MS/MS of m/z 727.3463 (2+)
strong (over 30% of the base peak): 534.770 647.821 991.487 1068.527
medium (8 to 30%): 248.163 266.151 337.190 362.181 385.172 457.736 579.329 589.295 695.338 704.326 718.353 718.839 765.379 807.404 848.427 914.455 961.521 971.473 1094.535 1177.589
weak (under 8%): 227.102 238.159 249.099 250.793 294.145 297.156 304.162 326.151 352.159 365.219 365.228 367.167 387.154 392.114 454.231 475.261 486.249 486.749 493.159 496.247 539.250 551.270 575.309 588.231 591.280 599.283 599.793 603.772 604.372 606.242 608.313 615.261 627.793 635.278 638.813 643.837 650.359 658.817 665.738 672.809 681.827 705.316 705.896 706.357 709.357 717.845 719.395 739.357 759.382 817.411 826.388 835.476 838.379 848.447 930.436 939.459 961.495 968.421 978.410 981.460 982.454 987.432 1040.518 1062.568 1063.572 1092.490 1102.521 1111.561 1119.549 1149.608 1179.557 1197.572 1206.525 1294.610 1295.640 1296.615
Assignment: M[Oxidation]EDTIEDKLDTK - 85%
Mods: oxidation on M1
Formula: C59H100N14O26S
Calculated monoisotopic mass: 1452.6654 Da
Mass error: +8.7 ppm
Intensity explained: 17%
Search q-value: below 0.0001
Protein: Syntaxin-binding protein 1 (STXBP1, P61764)
Species: Homo sapiens
Specificity: one end was not made by the enzyme
Fragment ions: y2 = 248.163, b3 = 392.114, b4 = 493.159, b5-H2O = 588.231, y10^2 = 589.295, b10^2 = 603.772, y5 = 604.372, b5 = 606.242, precursor-CH4SO^2 = 695.338, precursor-NH3^2 = 718.839, y6 = 719.395, y7 = 848.427, y8 = 961.521, b8 = 978.410, y9 = 1062.568, y10 = 1177.589, b10 = 1206.525

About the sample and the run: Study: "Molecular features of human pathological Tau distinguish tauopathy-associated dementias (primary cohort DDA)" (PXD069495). Source species: Homo sapiens. The sample: material: cerebral cortex; clinical group: chronic traumatic encephalopathy; extract: sarkosyl-insoluble fraction. The digest was prepared with trypsin. Tandem mass spectra were obtained on timsTOF Pro.